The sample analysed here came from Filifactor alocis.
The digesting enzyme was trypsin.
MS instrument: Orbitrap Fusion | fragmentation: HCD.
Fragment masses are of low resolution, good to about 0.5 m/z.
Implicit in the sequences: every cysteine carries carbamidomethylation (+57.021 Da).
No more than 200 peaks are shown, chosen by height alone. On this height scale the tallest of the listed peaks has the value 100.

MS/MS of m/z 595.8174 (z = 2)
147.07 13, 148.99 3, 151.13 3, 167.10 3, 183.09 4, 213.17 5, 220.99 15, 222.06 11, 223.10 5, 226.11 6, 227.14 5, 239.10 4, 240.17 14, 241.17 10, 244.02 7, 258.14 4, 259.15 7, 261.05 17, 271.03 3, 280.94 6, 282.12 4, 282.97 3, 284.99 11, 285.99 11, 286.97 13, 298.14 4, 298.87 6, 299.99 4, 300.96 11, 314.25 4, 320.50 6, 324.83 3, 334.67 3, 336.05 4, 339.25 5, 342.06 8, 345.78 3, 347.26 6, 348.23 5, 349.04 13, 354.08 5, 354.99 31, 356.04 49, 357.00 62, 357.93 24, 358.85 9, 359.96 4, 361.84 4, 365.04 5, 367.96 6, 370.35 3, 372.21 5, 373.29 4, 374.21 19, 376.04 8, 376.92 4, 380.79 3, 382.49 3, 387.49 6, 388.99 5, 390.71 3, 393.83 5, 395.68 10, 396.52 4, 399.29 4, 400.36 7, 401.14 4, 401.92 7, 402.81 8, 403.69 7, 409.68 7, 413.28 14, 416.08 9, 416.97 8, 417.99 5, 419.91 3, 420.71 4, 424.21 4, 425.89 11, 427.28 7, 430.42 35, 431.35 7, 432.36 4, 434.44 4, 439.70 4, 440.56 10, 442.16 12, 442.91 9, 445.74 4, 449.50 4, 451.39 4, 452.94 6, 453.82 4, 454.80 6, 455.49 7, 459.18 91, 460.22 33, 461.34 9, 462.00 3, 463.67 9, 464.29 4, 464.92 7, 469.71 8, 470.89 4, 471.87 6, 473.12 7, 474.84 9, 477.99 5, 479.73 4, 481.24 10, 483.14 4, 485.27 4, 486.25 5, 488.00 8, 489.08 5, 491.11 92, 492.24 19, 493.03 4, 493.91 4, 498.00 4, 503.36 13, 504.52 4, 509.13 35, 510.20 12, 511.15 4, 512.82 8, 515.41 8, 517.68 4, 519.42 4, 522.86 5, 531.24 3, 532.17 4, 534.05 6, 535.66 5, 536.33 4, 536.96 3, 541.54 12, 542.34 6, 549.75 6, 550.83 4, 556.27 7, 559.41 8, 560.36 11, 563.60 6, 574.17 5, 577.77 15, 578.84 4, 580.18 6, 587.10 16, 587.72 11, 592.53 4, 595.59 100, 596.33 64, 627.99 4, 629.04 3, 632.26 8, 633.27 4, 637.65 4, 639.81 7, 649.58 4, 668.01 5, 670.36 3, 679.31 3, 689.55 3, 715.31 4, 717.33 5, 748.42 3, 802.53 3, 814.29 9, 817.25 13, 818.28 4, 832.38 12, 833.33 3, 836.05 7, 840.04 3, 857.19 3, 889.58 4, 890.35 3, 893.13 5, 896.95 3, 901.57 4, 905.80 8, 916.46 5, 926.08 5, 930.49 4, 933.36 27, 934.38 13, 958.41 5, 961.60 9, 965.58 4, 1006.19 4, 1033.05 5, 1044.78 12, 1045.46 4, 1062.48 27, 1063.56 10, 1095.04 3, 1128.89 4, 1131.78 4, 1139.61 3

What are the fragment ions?
147.07: y1, 261.05: y2, 374.21: y3, 503.36: y4, 632.26: y5, 832.38: y7, 933.36: y8, 1062.48: y9, 258.14: b2, 559.41: b5, 817.25: b7, 930.49: b8, 485.27: y4-H2O, 486.25: y4-NH3, 240.17: b2-H2O, 342.06: b3-NH3, 442.16: b4-H2O, 504.52: y4 M+1, 633.27: y5 M+1, 818.28: b7 M+1, 833.33: y7 M+1, 934.38: y8 M+1, 1063.56: y9 M+1

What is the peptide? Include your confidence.
KETTVEEINK [secure]

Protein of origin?
Glyceraldehyde-3-phosphate dehydrogenase (gap, D6GSK9), residues 254 to 263.

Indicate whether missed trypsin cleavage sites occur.
Missed cleavages: 1; C-terminal to K1.

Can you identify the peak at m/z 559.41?
The peak at m/z 559.41 is the ion b5, which here means the first 5 residues (KETTV), charge 1+.

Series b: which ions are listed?
b2, b5, b7 and b8.